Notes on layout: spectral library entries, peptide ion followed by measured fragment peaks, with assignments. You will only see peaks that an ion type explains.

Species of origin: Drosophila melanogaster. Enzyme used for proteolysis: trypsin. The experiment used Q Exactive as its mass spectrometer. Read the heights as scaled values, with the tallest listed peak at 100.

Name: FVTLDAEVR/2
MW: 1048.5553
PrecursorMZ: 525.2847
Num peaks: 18
102.055 9 E immonium
120.081 100 F immonium
158.093 3 y1-NH3+
173.128 16 internal-VT-CO
175.119 19 y1+
187.144 14 internal-TL-CO
197.127 3 internal-TL-H2O
201.123 10 internal-VT
215.139 6 internal-TL
219.149 77 a2+
247.144 22 b2+
274.186 21 y2+
330.180 4 b3-H2O+
348.190 2 b3+
474.264 26 y4+
589.293 33 y5+
702.375 19 y6+
803.423 93 y7+
Certainty: almost certain, 99%

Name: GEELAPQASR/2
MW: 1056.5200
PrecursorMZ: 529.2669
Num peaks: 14
159.076 14 a2+
175.119 15 y1+
187.071 32 b2+
215.138 1 internal-EL-CO
226.118 3 internal-PQ
241.081 1 internal-EE-H2O
243.133 6 internal-EL
259.093 1 internal-EE
297.156 2 internal-APQ
316.113 15 b3+
333.187 2 y3+
558.299 100 y5+
629.337 34 y6+
742.421 20 y7+
Certainty: almost certain, 99%

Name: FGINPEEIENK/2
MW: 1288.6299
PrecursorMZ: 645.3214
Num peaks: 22
120.081 25 F immonium
129.102 16 y1-H2O+
130.086 3 y1-NH3+
143.117 6 internal-GI-CO
147.113 8 y1+
171.112 2 internal-GI
177.102 2 a2+
205.097 9 b2+
227.103 3 internal-PE
228.134 5 internal-IN
261.156 10 y2+
318.180 6 b3+
356.146 9 internal-PEE
372.185 5 y3-H2O+
390.200 4 y3+
432.226 5 b4+
503.284 7 y4+
598.272 6 internal-PEEIE
632.322 4 y5+
841.389 3 y7-NH3+
858.416 100 y7+
972.454 21 y8+
Certainty: almost certain, 99%